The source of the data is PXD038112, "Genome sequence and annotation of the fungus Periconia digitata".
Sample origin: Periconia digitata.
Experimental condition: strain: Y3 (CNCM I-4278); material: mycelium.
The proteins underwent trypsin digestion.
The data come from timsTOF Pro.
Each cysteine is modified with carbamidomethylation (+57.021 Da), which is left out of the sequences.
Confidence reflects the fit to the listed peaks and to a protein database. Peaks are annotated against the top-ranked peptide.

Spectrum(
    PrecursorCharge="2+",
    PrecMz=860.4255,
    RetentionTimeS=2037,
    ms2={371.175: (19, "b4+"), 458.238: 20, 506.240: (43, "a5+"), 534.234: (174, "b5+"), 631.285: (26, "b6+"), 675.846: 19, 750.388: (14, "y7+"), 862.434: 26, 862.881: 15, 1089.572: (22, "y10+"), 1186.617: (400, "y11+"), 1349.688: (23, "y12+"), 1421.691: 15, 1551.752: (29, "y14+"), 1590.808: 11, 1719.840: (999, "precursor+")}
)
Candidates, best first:
#1 PAMAYPPELNVSFAGR (prob. 90%)
Mass error: -5.0 ppm | Backbone bonds with an ion: 5 of 15 | Protein match: Mitochondrial import receptor subunit TOM40 (PDIGIT_LOCUS5689, A0A9W4XPI5) | Protein's organism: Periconia digitata | Residues the ladder does not order: P1-A2, M3-A4, P7-L9, N10-R16